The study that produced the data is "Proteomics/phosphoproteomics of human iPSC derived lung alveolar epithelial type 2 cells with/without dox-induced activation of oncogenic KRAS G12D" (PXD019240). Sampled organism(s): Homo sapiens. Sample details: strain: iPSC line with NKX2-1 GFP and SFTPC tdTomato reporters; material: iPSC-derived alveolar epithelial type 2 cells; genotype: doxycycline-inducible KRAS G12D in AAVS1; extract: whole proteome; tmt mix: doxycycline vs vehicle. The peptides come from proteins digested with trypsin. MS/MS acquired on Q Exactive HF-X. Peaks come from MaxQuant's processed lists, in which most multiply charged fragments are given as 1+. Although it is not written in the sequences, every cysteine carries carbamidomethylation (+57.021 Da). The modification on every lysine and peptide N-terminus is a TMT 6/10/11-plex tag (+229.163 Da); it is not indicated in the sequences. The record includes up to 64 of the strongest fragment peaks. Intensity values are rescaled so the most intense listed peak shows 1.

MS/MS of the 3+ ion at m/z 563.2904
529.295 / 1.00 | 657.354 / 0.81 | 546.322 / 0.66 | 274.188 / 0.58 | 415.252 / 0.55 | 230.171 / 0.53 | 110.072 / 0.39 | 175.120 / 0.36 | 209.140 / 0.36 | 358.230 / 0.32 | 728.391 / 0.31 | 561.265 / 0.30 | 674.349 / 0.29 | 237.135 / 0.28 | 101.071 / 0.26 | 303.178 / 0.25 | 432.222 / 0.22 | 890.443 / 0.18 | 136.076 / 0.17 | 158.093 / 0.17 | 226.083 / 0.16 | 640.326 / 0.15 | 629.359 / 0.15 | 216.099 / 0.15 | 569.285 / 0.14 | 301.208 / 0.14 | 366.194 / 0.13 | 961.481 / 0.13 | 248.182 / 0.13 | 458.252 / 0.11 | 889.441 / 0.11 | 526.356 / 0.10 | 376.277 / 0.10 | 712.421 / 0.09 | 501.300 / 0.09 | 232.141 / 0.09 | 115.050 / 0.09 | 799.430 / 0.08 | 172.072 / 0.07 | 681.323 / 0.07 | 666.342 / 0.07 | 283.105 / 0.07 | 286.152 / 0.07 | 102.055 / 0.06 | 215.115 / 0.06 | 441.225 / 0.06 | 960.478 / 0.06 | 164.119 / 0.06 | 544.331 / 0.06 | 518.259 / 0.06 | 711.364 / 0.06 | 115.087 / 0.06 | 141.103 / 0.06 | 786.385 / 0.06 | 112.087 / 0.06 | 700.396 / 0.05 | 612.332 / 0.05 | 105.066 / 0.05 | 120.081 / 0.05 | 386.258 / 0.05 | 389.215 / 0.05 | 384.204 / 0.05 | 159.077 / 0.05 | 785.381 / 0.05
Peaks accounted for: 175.120 -> y1 | 232.141 -> y2 | 303.178 -> y3 | 432.222 -> y4 | 561.265 -> y5 | 674.349 -> y6 | 889.441 -> y8 | 960.478 -> y9 | 301.208 -> b1 | 358.230 -> b2 | 415.252 -> b3 | 529.295 -> b4 | 657.354 -> b5 | 728.391 -> b6 | 799.430 -> b7 | 158.093 -> y1-NH3 | 215.115 -> y2-NH3 | 286.152 -> y3-NH3 | 785.381 -> y7-NH3 | 640.326 -> b5-NH3 | 711.364 -> b6-NH3 | 501.300 -> a4 | 629.359 -> a5 | 700.396 -> a6 | 115.050 -> int(GG) | 159.077 -> int(AS) | 172.072 -> int(GN) | 216.099 -> int(SQ) | 101.071 -> imm. Q | 102.055 -> imm. E | 112.087 -> imm. R-NH3 | 230.171 -> intact tag
Top hit: AGGNQAASQLEEAGR
Reliability: 99%
Other candidates: none
Molecular formula: C65[13C]4H115N22[15N]O26
Theoretical neutral mass: 1686.8488 Da
Mass error: +0.3 ppm
Share of listed intensity explained: 60%
Bonds covered: 13 of 14
Protein: Solute carrier family 38 member 10 (SLC38A10, Q9HBR0)
Neutral mass: 1686.849 Da